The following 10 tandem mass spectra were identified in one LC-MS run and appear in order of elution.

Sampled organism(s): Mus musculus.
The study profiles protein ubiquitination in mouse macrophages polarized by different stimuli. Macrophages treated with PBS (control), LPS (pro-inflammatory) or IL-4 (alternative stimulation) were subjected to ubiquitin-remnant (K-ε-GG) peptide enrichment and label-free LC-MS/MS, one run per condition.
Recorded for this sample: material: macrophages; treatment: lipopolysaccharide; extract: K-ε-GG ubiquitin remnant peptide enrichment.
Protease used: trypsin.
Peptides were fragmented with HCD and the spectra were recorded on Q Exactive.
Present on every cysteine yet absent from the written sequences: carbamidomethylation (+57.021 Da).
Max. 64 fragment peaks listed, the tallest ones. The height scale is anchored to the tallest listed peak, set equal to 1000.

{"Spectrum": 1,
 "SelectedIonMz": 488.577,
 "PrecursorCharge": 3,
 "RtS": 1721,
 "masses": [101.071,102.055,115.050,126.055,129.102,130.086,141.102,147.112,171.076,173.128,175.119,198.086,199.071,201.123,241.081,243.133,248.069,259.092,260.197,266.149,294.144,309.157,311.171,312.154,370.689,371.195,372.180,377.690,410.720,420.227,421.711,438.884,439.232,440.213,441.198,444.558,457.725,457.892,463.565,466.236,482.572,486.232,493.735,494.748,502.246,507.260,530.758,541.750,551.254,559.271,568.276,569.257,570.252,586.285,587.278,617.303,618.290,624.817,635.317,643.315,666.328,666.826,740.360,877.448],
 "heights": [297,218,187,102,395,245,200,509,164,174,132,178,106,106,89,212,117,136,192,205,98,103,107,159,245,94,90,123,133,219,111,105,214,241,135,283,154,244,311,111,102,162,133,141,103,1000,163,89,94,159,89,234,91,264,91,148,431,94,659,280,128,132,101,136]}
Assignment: QSLEEK(gg)QSCLK (99%)
PTMs: a diglycine remnant of ubiquitin on K6
Elemental formula: C59H102N18O23S
Bond coverage: 8 of 10
Precursor neutral mass: 1462.709 Da
Order not fixed by the main ion series: Q1-S2
Peak assignments: a1+ (101.07) | imm. E (102.06) | y1-H2O+ (129.10) | y1-NH3+ (130.09) | y1+ (147.11) | int SL-CO (173.13) | b2-H2O+ (198.09) | b2-NH3+ (199.07) | int SL (201.12) | int EE-H2O (241.08) | int LE (243.13) | int SC (248.07) | int EE (259.09) | y2+ (260.20) | y5-H2O++ (309.16) | b3-H2O+ (311.17) | b3-NH3+ (312.15) | y3+ (420.23) | y6++ (439.23) | b4-H2O+ (440.21) | b4-NH3+ (441.20) | precursor-H2O+++ (482.57) | y7-H2O++ (494.75) | y4+ (507.26) | y8-H2O++ (559.27) | y8++ (568.28) | b5-H2O+ (569.26) | int EK(gg)QS (587.28) | y5-H2O+ (617.30) | y5-NH3+ (618.29) | y9++ (624.82) | y5+ (635.32) | y6+ (877.45)

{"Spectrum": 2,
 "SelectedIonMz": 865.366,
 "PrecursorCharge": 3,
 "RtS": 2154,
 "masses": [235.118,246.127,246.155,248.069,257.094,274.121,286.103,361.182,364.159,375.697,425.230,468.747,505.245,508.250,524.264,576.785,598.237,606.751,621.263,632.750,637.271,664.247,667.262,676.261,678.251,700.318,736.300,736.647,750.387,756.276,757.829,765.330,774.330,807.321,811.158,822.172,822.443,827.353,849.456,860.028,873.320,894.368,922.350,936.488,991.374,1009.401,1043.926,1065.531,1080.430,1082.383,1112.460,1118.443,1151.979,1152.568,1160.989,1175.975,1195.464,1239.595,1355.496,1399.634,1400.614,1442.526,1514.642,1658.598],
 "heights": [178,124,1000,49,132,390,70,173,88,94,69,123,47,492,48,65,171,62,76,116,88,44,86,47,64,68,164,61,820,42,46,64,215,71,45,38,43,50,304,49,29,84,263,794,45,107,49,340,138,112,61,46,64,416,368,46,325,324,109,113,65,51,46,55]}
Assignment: LCPHEQEDADCSSESVK(gg)FDAR (98%)
PTMs: a diglycine remnant of ubiquitin on K17
Elemental formula: C104H160N32O42S2
Bond coverage: 17 of 20
Precursor neutral mass: 2593.076 Da
Order not fixed by the main ion series: L1-C2, H4-E5, A20-R21
Peak assignments: int PH (235.12) | a2+ (246.13) | y2+ (246.16) | int CS (248.07) | b2+ (274.12) | y3+ (361.18) | int PHE (364.16) | y5++ (375.70) | y6++ (425.23) | y7++ (468.75) | y4+ (508.25) | y8-H2O++ (524.26) | y9++ (576.79) | b10++ (598.24) | int PHEQE (621.26) | b5+ (637.27) | b11++ (678.25) | y11++ (700.32) | y5+ (750.39) | b13-H2O++ (756.28) | y12++ (757.83) | b6+ (765.33) | y19+++ (774.33) | y6+ (849.46) | b15++ (873.32) | b7+ (894.37) | y7+ (936.49) | b8+ (1009.40) | b17++ (1043.93) | y8+ (1065.53) | b9+ (1080.43) | y18++ (1112.46) | y19-H2O++ (1151.98) | y9+ (1152.57) | y19++ (1160.99) | b10+ (1195.46) | y10+ (1239.60) | b11+ (1355.50) | y11+ (1399.63) | b12+ (1442.53) | y12+ (1514.64) | b14+ (1658.60)

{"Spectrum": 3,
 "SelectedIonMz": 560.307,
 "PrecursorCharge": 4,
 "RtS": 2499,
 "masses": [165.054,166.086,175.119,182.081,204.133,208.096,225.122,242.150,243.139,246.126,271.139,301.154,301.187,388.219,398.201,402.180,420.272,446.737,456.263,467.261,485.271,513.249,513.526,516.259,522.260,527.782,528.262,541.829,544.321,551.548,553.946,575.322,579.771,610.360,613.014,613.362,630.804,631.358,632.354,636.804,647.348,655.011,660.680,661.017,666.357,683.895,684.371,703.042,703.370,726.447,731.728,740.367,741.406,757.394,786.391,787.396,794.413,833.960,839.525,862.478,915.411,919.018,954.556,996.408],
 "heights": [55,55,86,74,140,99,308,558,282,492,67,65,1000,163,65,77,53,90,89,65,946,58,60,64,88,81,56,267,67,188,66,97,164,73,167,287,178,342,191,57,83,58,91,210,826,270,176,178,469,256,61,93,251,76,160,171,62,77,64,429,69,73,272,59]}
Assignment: LQCLK(gg)DFHKDILKPSPGK (99%)
PTMs: a diglycine remnant of ubiquitin on K5
Elemental formula: C100H164N28O28S
Bond coverage: 15 of 17
Precursor neutral mass: 2237.199 Da
Order not fixed by the main ion series: L1-Q2, G17-K18
Peak assignments: y2+ (204.13) | b2-NH3+ (225.12) | b2+ (242.15) | y5++ (243.14) | y3+ (301.19) | y4+ (388.22) | b3+ (402.18) | y8++ (420.27) | y12+++ (456.26) | y5-H2O+ (467.26) | y5+ (485.27) | int CLK(gg) (516.26) | y10++ (541.83) | y14+++ (575.32) | y11++ (610.36) | y15+++ (613.01) | y6+ (613.36) | y16+++ (666.36) | y12++ (683.90) | y7+ (726.45) | b5-NH3+ (740.37) | y13++ (741.41) | b5+ (757.39) | y8+ (839.53) | y14++ (862.48) | y15++ (919.02) | y9+ (954.56)

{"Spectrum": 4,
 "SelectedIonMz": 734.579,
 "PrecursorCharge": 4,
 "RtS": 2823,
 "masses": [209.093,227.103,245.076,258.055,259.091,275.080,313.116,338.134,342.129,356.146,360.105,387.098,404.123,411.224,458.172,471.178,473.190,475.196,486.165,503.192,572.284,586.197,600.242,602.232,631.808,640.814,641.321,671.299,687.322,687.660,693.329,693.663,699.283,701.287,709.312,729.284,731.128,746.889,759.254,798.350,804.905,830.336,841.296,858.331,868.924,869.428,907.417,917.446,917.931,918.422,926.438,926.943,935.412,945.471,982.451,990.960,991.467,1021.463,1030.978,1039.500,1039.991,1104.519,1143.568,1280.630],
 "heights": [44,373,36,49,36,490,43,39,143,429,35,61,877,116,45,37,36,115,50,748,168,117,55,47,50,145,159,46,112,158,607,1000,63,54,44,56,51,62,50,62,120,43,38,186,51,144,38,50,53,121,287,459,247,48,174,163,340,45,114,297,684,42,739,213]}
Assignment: NCEVPEEPEDEDLVHPTYEK(gg)TYK (99%)
PTMs: a diglycine remnant of ubiquitin on K20
Elemental formula: C126H187N31O48S
Bond coverage: 14 of 22
Precursor neutral mass: 2934.287 Da
Order not fixed by the main ion series: N1-C2, E11-D12, L13-V14, P16-T17, Y18-K20, T21-K23
Peak assignments: int PE-H2O (209.09) | int PE (227.10) | int ED (245.08) | b2-NH3+ (258.06) | int EE (259.09) | b2+ (275.08) | int PEE-H2O (338.13) | int PED (342.13) | int PEE (356.15) | int DED (360.11) | b3-NH3+ (387.10) | b3+ (404.12) | y3+ (411.22) | int DEDL (473.19) | a4+ (475.20) | b4-NH3+ (486.17) | b4+ (503.19) | y8++ (572.28) | int PEDED (586.20) | b5+ (600.24) | y9-H2O++ (631.81) | y9++ (640.81) | y9++ isotope (641.32) | y16+++ (693.33) | y16+++ isotope (693.66) | int PEDEDL (699.28) | a6+ (701.29) | b6+ (729.28) | y11++ (746.89) | a7+ (830.34) | b7-NH3+ (841.30) | b7+ (858.33) | y13++ (868.92) | y14-H2O++ (917.45) | y14-NH3++ (917.93) | y14++ (926.44) | y14++ isotope (926.94) | y6+ (945.47) | y15-NH3++ (982.45) | y15++ (990.96) | y15++ isotope (991.47) | y16-NH3++ (1030.98) | y16++ (1039.50) | y8+ (1143.57) | y9+ (1280.63)

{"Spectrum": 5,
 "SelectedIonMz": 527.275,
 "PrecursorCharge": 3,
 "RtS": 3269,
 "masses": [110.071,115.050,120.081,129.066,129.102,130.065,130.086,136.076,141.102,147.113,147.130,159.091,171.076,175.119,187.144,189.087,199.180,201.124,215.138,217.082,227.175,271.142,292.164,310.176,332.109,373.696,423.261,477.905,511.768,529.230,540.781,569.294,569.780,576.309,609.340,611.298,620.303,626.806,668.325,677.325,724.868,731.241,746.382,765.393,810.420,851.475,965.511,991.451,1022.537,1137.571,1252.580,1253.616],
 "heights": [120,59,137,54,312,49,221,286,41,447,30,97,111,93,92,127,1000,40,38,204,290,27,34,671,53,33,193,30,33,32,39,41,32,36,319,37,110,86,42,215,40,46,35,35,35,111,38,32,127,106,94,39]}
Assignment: LLTDDGNK(gg)WLYK (99%)
PTMs: a diglycine remnant of ubiquitin on K8
Elemental formula: C72H110N18O22
Bond coverage: 10 of 11
Precursor neutral mass: 1578.803 Da
Order not fixed by the main ion series: none
Peak assignments: y1-H2O+ (129.10) | y1-NH3+ (130.09) | imm. Y (136.08) | y1+ (147.11) | imm. W (159.09) | int LT-CO (187.14) | int TD-CO (189.09) | a2+ (199.18) | int LT (215.14) | int TD (217.08) | b2+ (227.18) | y2-H2O+ (292.16) | y2+ (310.18) | int TDD (332.11) | y3+ (423.26) | y7++ (511.77) | y8++ (569.29) | y4+ (609.34) | y9++ (626.81) | y10-H2O++ (668.33) | y10++ (677.33) | y11-H2O++ (724.87) | y5+ (851.48) | y6+ (965.51) | y7+ (1022.54) | y8+ (1137.57) | y9+ (1252.58) | b10-NH3+ (1253.62)

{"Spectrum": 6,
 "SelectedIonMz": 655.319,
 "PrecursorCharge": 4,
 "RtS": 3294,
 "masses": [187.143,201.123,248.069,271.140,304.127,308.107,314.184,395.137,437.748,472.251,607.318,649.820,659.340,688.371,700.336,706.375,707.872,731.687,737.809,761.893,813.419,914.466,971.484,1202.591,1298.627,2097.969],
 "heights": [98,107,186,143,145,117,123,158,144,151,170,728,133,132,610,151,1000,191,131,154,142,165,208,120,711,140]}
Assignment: AK(gg)NSGQISCFLPTEGPEYGHALK (90%)
PTMs: a diglycine remnant of ubiquitin on K2
Elemental formula: C114H176N32O37S
Bond coverage: 8 of 22
Precursor neutral mass: 2617.247 Da
Order not fixed by the main ion series: A1-K2, N3-Q6, S8-F10, P12-E14, P16-E17, Y18-K23
Peak assignments: int IS (201.12) | int SC (248.07) | int CF (308.11) | b2+ (314.18) | int SCF (395.14) | y12++ (649.82) | y6+ (688.37) | b6+ (700.34) | y13++ (706.38) | b7+ (813.42) | y8+ (914.47) | y9+ (971.48) | y12+ (1298.63)

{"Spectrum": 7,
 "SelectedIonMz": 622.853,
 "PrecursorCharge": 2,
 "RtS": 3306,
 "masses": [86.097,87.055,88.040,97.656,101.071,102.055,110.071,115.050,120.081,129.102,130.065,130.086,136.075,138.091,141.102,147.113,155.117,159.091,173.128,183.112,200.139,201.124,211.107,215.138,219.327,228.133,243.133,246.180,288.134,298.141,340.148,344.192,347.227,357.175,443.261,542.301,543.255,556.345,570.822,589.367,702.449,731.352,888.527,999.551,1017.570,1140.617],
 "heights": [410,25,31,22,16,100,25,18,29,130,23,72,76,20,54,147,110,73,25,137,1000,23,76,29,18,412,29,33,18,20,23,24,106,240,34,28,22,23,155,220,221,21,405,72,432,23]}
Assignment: NLEWLK(gg)TVK (99%)
PTMs: a diglycine remnant of ubiquitin on K6
Elemental formula: C57H93N15O16
Bond coverage: 7 of 8
Precursor neutral mass: 1243.691 Da
Order not fixed by the main ion series: N1-L2
Peak assignments: imm. L/I (86.10) | a1+ (87.06) | imm. E (102.06) | y1-H2O+ (129.10) | y1-NH3+ (130.09) | y1+ (147.11) | imm. W (159.09) | int TV-CO (173.13) | int TV-H2O (183.11) | a2+ (200.14) | int TV (201.12) | b2-NH3+ (211.11) | int LE-CO (215.14) | b2+ (228.13) | int LE (243.13) | y2+ (246.18) | b3-NH3+ (340.15) | int K(gg)T (344.19) | y3+ (347.23) | b3+ (357.18) | int K(gg)TV (443.26) | b4+ (543.26) | int LK(gg)TV (556.35) | y4+ (589.37) | y5+ (702.45) | y6+ (888.53) | y7-H2O+ (999.55) | y7+ (1017.57)

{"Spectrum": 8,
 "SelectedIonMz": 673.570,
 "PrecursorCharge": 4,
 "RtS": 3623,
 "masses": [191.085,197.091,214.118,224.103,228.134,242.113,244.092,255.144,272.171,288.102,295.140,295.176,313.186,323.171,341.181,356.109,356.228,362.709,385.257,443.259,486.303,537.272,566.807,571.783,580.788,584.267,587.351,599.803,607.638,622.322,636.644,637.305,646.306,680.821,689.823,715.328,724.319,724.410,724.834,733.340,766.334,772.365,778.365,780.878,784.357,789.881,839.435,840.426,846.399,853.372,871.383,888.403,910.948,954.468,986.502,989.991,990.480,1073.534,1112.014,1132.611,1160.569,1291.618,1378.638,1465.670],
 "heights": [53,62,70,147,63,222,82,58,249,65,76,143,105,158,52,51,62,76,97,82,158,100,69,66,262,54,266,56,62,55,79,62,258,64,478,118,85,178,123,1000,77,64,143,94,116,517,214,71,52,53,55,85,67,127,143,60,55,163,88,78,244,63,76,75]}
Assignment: GPSVQDEASK(gg)LSSMSSFDHTTLPR (99%)
PTMs: a diglycine remnant of ubiquitin on K10
Elemental formula: C112H179N33O42S
Bond coverage: 21 of 23
Precursor neutral mass: 2690.251 Da
Order not fixed by the main ion series: G1-P2, P23-R24
Peak assignments: a3+ (214.12) | b3-H2O+ (224.10) | int VQ (228.13) | b3+ (242.11) | int QD (244.09) | y2-NH3+ (255.14) | y2+ (272.17) | a4+ (313.19) | b4-H2O+ (323.17) | b4+ (341.18) | int K(gg)L (356.23) | y6++ (362.71) | y3+ (385.26) | int SK(gg)L (443.26) | y4+ (486.30) | y9++ (537.27) | y10-H2O++ (571.78) | y10++ (580.79) | b6+ (584.27) | y5+ (587.35) | y15+++ (607.64) | y16+++ (636.64) | y11-H2O++ (637.31) | y11++ (646.31) | y12-H2O++ (680.82) | y12++ (689.82) | y6+ (724.41) | y13-NH3++ (724.83) | y13++ (733.34) | b8-H2O+ (766.33) | y14-H2O++ (780.88) | y14++ (789.88) | y7+ (839.44) | y22+++ (846.40) | b9+ (871.38) | y15++ (910.95) | y16++ (954.47) | y8+ (986.50) | y17++ (989.99) | y9+ (1073.53) | y19++ (1112.01) | y10+ (1160.57) | y11+ (1291.62) | y12+ (1378.64) | y13+ (1465.67)

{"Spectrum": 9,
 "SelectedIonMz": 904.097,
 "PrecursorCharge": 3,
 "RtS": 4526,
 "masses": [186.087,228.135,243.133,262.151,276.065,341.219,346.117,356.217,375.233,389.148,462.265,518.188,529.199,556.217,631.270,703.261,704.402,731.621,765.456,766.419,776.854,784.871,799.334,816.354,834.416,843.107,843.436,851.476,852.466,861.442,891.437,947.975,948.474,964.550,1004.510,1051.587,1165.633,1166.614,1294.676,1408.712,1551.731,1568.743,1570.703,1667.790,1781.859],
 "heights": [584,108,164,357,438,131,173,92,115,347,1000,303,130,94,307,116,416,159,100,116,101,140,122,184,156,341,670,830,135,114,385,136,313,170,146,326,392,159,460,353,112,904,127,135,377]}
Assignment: GQCDLELINVCNENSLFK(gg)SLSR (90%)
PTMs: a diglycine remnant of ubiquitin on K18
Elemental formula: C112H184N34O40S2
Bond coverage: 17 of 21
Precursor neutral mass: 2709.269 Da
Order not fixed by the main ion series: G1-Q2, D4-E6, S21-R22
Peak assignments: b2+ (186.09) | int IN (228.14) | int LE (243.13) | y2+ (262.15) | int CD (276.07) | int LIN (341.22) | b3+ (346.12) | int LEL (356.22) | y3+ (375.23) | int CDL (389.15) | y4+ (462.27) | int CDLE (518.19) | b5-H2O+ (556.22) | b6+ (703.26) | y5+ (704.40) | y12++ (784.87) | b7-NH3+ (799.33) | b7+ (816.35) | y13++ (834.42) | y6+ (851.48) | y14++ (891.44) | y15++ (947.98) | y7+ (964.55) | y16++ (1004.51) | y8+ (1051.59) | y9+ (1165.63) | y10+ (1294.68) | y11+ (1408.71) | y12-NH3+ (1551.73) | y12+ (1568.74) | y13+ (1667.79) | y14+ (1781.86)

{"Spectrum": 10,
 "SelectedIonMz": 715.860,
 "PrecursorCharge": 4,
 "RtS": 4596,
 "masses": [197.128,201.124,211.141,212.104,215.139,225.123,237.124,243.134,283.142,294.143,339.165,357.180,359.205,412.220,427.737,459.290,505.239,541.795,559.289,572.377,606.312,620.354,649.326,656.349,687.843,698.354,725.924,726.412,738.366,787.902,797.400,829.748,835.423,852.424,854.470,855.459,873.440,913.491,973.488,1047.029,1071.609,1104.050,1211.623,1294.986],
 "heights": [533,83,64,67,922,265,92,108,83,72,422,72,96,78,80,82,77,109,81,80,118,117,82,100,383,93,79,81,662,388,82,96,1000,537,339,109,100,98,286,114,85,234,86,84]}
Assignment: ELNPSLNFK(gg)EVTYELDHPGFQIR (99%)
PTMs: a diglycine remnant of ubiquitin on K9
Elemental formula: C129H194N34O40
Bond coverage: 14 of 22
Precursor neutral mass: 2859.411 Da
Order not fixed by the main ion series: E1-L2, P4-L6, L15-D16, G19-R23
Peak assignments: int SL (201.12) | int NP (212.10) | a2+ (215.14) | b2-H2O+ (225.12) | b2+ (243.13) | b3-H2O+ (339.17) | b3+ (357.18) | y6++ (359.21) | int LNPS (412.22) | y7++ (427.74) | y9++ (541.80) | int PSLNF (559.29) | y10++ (606.31) | y5+ (620.35) | y15+++ (649.33) | y11++ (687.84) | y16+++ (698.35) | y12++ (738.37) | y13++ (787.90) | y20+++ (835.42) | y14++ (852.42) | y7+ (854.47) | y21+++ (873.44) | y15++ (973.49) | y16++ (1047.03) | y17++ (1104.05) | y10+ (1211.62)